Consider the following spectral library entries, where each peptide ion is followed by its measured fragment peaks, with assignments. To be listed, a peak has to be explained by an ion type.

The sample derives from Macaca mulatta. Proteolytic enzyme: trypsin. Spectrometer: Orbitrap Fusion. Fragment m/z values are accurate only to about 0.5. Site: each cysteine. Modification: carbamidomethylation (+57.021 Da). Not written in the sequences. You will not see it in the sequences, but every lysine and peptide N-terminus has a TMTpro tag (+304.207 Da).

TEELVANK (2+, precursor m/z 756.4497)
<pre>
[406.24,11%] "b(1)+"
[451.32,37%] "y(1)+"
[535.33,20%] "b(2)+"
[536.28,5%] "b(2)+ isotope"
[548.34,6%] "y(2)-NH3+"
[565.34,55%] "y(2)+"
[566.32,6%] "y(2)+ isotope"
[636.37,96%] "y(3)+"
[664.30,38%] "b(3)+"
[665.25,7%] "b(3)+ isotope"
[735.43,44%] "y(4)+"
[736.29,12%] "y(4)+ isotope"
[747.42,25%] "precursor-H2O++"
[777.39,57%] "b(4)+"
[778.23,6%] "b(4)+ isotope"
[848.51,31%] "y(5)+"
[849.50,5%] "y(5)+ isotope"
[876.49,100%] "b(5)+"
[877.44,18%] "b(5)+ isotope"
[947.47,54%] "b(6)+"
[948.34,15%] "b(6)+ isotope"
[959.51,5%] "y(6)-H2O+"
[977.54,22%] "y(6)+"
[978.47,5%] "y(6)+ isotope"
[1061.53,28%] "b(7)+"
[1062.47,11%] "b(7)+ isotope"
[1106.58,21%] "y(7)+"
[1107.55,7%] "y(7)+ isotope"
</pre>
How sure: high

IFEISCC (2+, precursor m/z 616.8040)
<pre>
[179.02,4%] "y(1)+"
[339.09,21%] "y(2)+"
[418.23,11%] "b(1)+"
[426.15,50%] "y(3)+"
[427.11,6%] "y(3)+ isotope"
[539.13,74%] "y(4)+"
[565.37,12%] "b(2)+"
[566.20,2%] "b(2)+ isotope"
[607.80,21%] "precursor-H2O++"
[650.32,2%] "y(5)-H2O+"
[668.25,9%] "y(5)+"
[694.40,20%] "b(3)+"
[695.41,3%] "b(3)+ isotope"
[807.50,100%] "b(4)+"
[808.49,17%] "b(4)+ isotope"
[815.25,13%] "y(6)+"
[816.33,3%] "y(6)+ isotope"
[876.52,4%] "b(5)-H2O+"
[894.51,56%] "b(5)+"
[1054.53,63%] "b(6)+"
[1055.52,11%] "b(6)+ isotope"
</pre>
How sure: high

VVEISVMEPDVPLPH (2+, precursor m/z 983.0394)
<pre>
[463.21,32%] "y(4)+"
[562.25,52%] "y(5)+"
[563.36,18%] "y(5)+ isotope"
[614.37,11%] "b(3)-H2O+"
[667.32,12%] "y(12)++"
[745.39,18%] "b(4)+"
[746.41,9%] "b(4)+ isotope"
[774.31,46%] "y(7)+"
[775.31,12%] "y(7)+ isotope"
[832.55,13%] "b(5)+"
[913.45,35%] "b(6)-H2O+"
[914.41,12%] "b(6)-H2O+ isotope"
[931.53,16%] "b(6)+"
[975.01,8%] "precursor-NH3++"
[1062.52,30%] "b(7)+"
[1063.61,12%] "b(7)+ isotope"
[1133.54,10%] "y(10)+"
[1191.57,100%] "b(8)+"
[1192.52,68%] "b(8)+ isotope"
[1220.58,9%] "y(11)+"
[1333.51,9%] "y(12)+"
[1403.66,62%] "b(10)+"
[1404.72,48%] "b(10)+ isotope"
[1502.75,46%] "b(11)+"
[1503.75,42%] "b(11)+ isotope"
[1561.70,14%] "y(14)+"
[1712.85,20%] "b(13)+"
</pre>
How sure: high

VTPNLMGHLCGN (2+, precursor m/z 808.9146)
<pre>
[404.30,15%] "b(1)+"
[505.31,22%] "b(2)+"
[577.82,100%] "b(8)++"
[600.26,14%] "y(5)+"
[634.41,89%] "b(9)++"
[657.28,36%] "y(6)+"
[714.41,72%] "b(10)++"
[742.91,54%] "b(11)++"
[788.16,42%] "y(7)+"
[799.93,18%] "precursor-H2O++"
[829.51,27%] "b(5)+"
[884.41,13%] "y(8)-NH3+"
[960.60,54%] "b(6)+"
[961.59,13%] "b(6)+ isotope"
[1017.62,51%] "b(7)+"
[1018.56,19%] "b(7)+ isotope"
[1112.57,23%] "y(10)+"
[1154.68,27%] "b(8)+"
[1213.57,19%] "y(11)+"
</pre>
How sure: high